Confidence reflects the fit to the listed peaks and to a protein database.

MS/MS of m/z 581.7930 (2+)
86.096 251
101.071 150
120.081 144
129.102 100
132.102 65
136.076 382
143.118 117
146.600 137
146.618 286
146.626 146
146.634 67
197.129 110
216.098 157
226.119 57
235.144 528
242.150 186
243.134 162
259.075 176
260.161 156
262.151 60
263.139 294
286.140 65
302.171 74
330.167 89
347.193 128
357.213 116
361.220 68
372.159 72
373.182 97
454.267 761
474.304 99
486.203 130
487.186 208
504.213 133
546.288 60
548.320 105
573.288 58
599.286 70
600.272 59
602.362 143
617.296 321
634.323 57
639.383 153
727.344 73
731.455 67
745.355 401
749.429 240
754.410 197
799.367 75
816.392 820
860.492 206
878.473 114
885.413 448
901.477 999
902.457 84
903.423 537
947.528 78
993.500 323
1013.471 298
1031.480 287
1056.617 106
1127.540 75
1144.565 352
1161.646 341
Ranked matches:
1. QM(+15.99)LDIQASQL 0.99
Mods: oxidation on M2 | Chemical formula: C48H83N13O18S | Theoretical neutral mass: 1161.5700 Da | Bonds covered: 6 of 9 | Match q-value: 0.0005 | Protein: Abl interactor 2 (ABI2, Q9NYB9) | Protein positions: 74-83 | Protein's organism: Homo sapiens | Observed mass: 1161.571 Da | Residues the ladder does not order: Q1-D4
Interpreted peaks:
m/z 86.096: imm L/I
m/z 101.071: a1+
m/z 132.102: y1+
m/z 216.098: SQ internal
m/z 242.150: y2-H2O+
m/z 243.134: y2-NH3+
m/z 259.075: b2-NH3+
m/z 260.161: y2+
m/z 330.167: y3-NH3+
m/z 347.193: y3+
m/z 372.159: b3-NH3+
m/z 486.203: b4-H2O+
m/z 487.186: b4-NH3+
m/z 504.213: b4+
m/z 546.288: y5+
m/z 599.286: b5-H2O+
m/z 600.272: b5-NH3+
m/z 617.296: b5+
m/z 727.344: b6-H2O+
m/z 745.355: b6+
m/z 799.367: b7-NH3+
m/z 816.392: b7+
m/z 885.413: b8-H2O+
m/z 903.423: b8+
m/z 1013.471: b9-H2O+
m/z 1031.480: b9+
Likely also present: YVFDGKPPQL (2+), giving b2+ 263.139, y3+ 357.213, y4+ 454.267, y6+ 639.383, y7+ 754.410, y8+ 901.477

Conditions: The biological source of the sample is Homo sapiens. Conditions of this sample: run type: fraction series; strain: SK-N-MC expressing HLA-A*02:01; material: cells; health: Ewing sarcoma; treatment: untreated; extract: HLA class I peptides (bb7.2 immunoprecipitation); fraction: 2. The peptides were not produced by a protease digestion step. The mass spectrometer was Orbitrap Fusion.